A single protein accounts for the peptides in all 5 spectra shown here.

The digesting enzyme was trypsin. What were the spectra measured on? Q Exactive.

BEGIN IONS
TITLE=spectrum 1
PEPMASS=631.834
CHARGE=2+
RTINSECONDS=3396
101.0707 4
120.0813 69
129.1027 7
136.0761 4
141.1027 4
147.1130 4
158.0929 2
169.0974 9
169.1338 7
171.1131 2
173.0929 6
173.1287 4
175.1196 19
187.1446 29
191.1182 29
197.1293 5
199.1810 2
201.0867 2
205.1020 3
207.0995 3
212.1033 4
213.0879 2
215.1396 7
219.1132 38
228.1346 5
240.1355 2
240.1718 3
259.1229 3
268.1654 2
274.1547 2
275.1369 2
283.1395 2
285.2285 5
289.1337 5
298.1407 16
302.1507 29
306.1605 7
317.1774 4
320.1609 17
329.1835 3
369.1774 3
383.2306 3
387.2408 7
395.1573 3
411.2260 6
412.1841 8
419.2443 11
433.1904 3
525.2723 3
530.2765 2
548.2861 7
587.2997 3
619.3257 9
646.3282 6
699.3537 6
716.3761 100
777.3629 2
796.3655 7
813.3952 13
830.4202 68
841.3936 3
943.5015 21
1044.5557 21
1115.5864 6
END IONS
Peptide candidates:
- FATINPAEIMR (99%)
Marked peaks: y(6) (716.38) | F immonium (120.08) | y(7) (830.42) | b(2) (219.11) | a(2) (191.12) | TI-CO internal (187.14) | b(3)-H2O (302.15) | y(8) (943.50) | y(9) (1044.56) | y(1) (175.12) | b(3) (320.16) | PAE internal (298.14) | y(7)-NH3 (813.40) | y(3) (419.24) | PA internal (169.10) | y(5) (619.33) | NPAE internal (412.18) | TI internal (215.14) | y(2) (306.16) | y(4) (548.29) | PAEI internal (411.23) | y(10) (1115.59) | y(6)-NH3 (699.35) | AT internal (173.09) | y(2)-NH3 (289.13) | TI-H2O internal (197.13) | IN internal (228.13) | PA-CO internal (141.10) | NP internal (212.10) | TIN internal (329.18) | y(1)-NH3 (158.09) | AE internal (201.09) | y(4)-H2O (530.28) | NPA internal (283.14)

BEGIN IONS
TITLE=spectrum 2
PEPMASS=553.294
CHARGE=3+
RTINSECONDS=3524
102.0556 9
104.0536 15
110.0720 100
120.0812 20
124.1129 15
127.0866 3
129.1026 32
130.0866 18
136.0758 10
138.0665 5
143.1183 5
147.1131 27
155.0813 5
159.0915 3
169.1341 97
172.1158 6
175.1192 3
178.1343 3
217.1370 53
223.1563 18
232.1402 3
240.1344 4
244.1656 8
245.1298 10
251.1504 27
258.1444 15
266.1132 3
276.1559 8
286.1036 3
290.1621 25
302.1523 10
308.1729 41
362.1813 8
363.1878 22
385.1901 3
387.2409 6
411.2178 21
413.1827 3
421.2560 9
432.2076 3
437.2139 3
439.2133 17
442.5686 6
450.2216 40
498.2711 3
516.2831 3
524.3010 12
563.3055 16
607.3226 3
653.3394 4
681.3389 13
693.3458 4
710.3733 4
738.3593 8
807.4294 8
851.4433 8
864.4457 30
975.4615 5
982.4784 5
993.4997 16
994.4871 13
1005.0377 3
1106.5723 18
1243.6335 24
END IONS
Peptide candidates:
- IMGLHLEGPFISSEK (99%)
Marked peaks: H immonium (110.07) | a(2) (217.14) | GLH internal (308.17) | y(4) (450.22) | y(1)-H2O (129.10) | y(8) (864.45) | y(1) (147.11) | LH internal (251.15) | y(11) (1243.63) | y(3) (363.19) | F immonium (120.08) | y(1)-NH3 (130.09) | y(10) (1106.57) | LH-CO internal (223.16) | MGLH internal (439.21) | y(5) (563.31) | y(9) (993.50) | y(2)-H2O (258.14) | M immonium (104.05) | b(3) (302.15) | b(2) (245.13) | E immonium (102.06) | GLHL internal (421.26) | b(8) (851.44) | y(2) (276.16) | y(7) (807.43) | GP internal (155.08) | y(6)-NH3 (693.35) | y(6) (710.37) | HLEG internal (437.21) | y(4)-H2O (432.21) | GP-CO internal (127.09)

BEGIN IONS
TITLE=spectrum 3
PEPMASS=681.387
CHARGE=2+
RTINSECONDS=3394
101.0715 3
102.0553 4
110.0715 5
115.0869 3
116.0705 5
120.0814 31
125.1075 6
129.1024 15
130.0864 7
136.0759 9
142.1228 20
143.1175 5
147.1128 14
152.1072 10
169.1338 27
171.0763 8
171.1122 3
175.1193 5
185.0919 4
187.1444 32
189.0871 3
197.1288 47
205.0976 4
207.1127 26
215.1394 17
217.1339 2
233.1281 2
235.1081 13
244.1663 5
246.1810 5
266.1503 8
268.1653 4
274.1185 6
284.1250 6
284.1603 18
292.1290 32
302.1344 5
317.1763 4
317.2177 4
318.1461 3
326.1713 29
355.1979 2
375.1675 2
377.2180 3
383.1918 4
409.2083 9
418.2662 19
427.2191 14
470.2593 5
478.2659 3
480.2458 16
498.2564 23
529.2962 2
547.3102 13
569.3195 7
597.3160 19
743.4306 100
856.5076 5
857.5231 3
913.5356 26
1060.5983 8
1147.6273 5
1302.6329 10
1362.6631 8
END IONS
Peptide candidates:
- LTSFGLPVETAVK (99%)
Marked peaks: y(7) (743.43) | b(2)-H2O (197.13) | a(2) (187.14) | SFG internal (292.13) | F immonium (120.08) | PVE internal (326.17) | SF-CO internal (207.11) | y(9) (913.54) | PVETA internal (498.26) | y(4) (418.27) | b(3)-H2O (284.16) | b(2) (215.14) | y(1)-H2O (129.10) | PVET internal (427.22) | y(1) (147.11) | SF internal (235.11) | y(5) (547.31) | TS-H2O internal (171.08) | y(10) (1060.60) | y(1)-NH3 (130.09) | SFG-H2O internal (274.12) | ETA-H2O internal (284.13) | y(8) (856.51) | y(2) (246.18) | GL-CO internal (143.12) | ETA internal (302.13) | y(11) (1147.63) | y(3) (317.22) | E immonium (102.06) | GLP internal (268.17) | FG internal (205.10) | TS internal (189.09) | GL internal (171.11) | y(5)-H2O (529.30)

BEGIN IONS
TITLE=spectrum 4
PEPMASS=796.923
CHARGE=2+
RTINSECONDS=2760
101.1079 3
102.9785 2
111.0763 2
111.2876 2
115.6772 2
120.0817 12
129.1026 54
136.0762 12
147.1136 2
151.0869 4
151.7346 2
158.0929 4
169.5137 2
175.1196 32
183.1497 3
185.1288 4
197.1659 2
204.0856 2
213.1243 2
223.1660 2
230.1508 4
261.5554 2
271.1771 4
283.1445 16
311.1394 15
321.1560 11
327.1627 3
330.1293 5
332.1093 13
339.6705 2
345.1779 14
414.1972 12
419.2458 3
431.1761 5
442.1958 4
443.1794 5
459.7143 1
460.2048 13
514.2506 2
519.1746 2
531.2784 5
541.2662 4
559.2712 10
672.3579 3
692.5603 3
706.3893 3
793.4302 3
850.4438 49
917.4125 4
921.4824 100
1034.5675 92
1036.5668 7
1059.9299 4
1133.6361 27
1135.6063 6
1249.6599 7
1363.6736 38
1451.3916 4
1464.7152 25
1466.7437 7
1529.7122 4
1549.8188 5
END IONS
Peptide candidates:
- KTDDVIAGSSLSMIR (99%)
Marked peaks: y(9) (921.48) | y(10) (1034.57) | y(8) (850.44) | y(13) (1363.67) | y(1) (175.12) | y(11) (1133.64) | y(14) (1464.72) | b(3) (345.18) | TDD internal (332.11) | b(4) (460.20) | b(5) (559.27) | a(5) (531.28) | DDV internal (330.13) | b(4)-NH3 (443.18) | TDDV internal (431.18) | y(2)-NH3 (271.18) | IA internal (185.13) | y(1)-NH3 (158.09) | b(5)-H2O (541.27) | b(2) (230.15) | b(4)-H2O (442.20) | y(7) (793.43) | a(1) (101.11) | y(6) (706.39) | b(6) (672.36) | b(3)-H2O (327.16) | y(3) (419.25) | b(2)-NH3 (213.12)

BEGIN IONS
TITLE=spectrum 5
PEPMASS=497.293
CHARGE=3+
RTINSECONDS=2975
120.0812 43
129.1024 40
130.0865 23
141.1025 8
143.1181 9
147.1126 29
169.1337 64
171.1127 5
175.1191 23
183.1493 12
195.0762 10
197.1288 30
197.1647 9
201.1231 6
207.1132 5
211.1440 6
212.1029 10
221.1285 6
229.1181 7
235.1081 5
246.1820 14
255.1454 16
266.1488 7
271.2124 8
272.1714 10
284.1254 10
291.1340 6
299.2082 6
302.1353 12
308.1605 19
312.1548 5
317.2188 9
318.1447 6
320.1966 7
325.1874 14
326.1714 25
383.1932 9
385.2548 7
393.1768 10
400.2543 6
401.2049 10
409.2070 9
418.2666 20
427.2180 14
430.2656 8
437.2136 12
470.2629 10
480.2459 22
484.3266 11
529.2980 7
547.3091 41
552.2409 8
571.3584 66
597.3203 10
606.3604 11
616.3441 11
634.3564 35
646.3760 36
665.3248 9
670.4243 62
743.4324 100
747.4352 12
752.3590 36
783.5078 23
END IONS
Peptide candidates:
- KLTSFGLPVETAVK (99%)
Marked peaks: y(7) (743.43) | F immonium (120.08) | y(5) (547.31) | y(1)-H2O (129.10) | y(6) (646.38) | b(6) (634.36) | y(1) (147.11) | PVE internal (326.17) | y(1)-NH3 (130.09) | y(4) (418.27) | PVE-H2O internal (308.16) | y(2) (246.18) | PVET internal (427.22) | ETA internal (302.14) | b(7) (747.44) | a(6) (606.36) | b(6)-H2O (616.34) | PVETAV internal (597.32) | ETA-H2O internal (284.13) | TSFG internal (393.18) | VETA internal (401.20) | y(3) (317.22) | b(4) (430.27) | y(5)-H2O (529.30) | y(4)-H2O (400.25) | y(4)-NH3^2 (201.12) | y(3)-H2O (299.21)
Further peaks fit a co-eluting peptide: NPLVSVLPR/2 at m/z 497.81, with y(1) (175.12) | b(2) (212.10) | y(2) (272.17) | b(3) (325.19) | y(3) (385.25) | y(4) (484.33) | y(5) (571.36) | y(6) (670.42) | y(7) (783.51)

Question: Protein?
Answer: N-acetylglucosamine-6-phosphate deacetylase (nagA, A0A0B7H168, Treponema phagedenis).

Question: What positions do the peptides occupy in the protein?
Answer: IMGLHLEGPFISSEK (130-144), KTDDVIAGSSLSMIR (310-324), KLTSFGLPVETAVK (328-341), LTSFGLPVETAVK (329-341), FATINPAEIMR (342-352).

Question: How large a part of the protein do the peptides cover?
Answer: Residues covered: 55; residues in the protein: 390; coverage: 14%.